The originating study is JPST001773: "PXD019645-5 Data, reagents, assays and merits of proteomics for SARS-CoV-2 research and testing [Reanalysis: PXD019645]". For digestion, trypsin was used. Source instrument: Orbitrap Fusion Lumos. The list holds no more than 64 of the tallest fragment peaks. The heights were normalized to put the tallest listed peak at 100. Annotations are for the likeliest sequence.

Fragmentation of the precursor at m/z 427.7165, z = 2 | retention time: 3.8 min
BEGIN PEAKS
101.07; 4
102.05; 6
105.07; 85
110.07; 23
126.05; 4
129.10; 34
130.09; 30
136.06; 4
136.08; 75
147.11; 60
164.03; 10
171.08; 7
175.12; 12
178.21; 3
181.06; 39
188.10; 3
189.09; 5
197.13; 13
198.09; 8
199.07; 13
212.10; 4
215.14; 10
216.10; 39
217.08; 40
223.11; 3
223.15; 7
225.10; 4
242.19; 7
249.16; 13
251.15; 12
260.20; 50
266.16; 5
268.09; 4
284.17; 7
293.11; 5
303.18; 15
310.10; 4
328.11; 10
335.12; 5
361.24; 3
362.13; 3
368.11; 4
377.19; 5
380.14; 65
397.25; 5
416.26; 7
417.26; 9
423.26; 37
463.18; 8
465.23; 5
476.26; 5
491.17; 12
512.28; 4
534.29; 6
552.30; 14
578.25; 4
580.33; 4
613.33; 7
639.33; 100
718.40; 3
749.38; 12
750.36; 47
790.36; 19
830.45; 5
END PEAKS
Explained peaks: 147.11 (y1 +K), 260.20 (y2 +L), 423.26 (y3 +Y), 552.30 (y4 +E), 639.33 (y5 +S), 216.10 (b2 +SQ), 129.10 (y1-18), 130.09 (y1-17), 242.19 (y2-18), 534.29 (y4-18), 749.38 (y6-18), 750.36 (y6-17), 198.09 (b2-18), 199.07 (b2-17), 188.10 (a2), 189.09 (internal SE-28), 217.08 (internal SE), 293.11 (internal EY), 362.13 (internal SEY-18), 380.14 (internal SEY), 101.07 (imm Q), 102.05 (imm E), 136.08 (imm Y)
Interpretation: SQSEYLK
Posterior probability: 0.99
Theoretical neutral mass: 853.4181 Da; Precursor mass error: +0.4 ppm; Cleavages seen: 5 of 6; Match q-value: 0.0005; Residues the ladder does not order: S1-Q2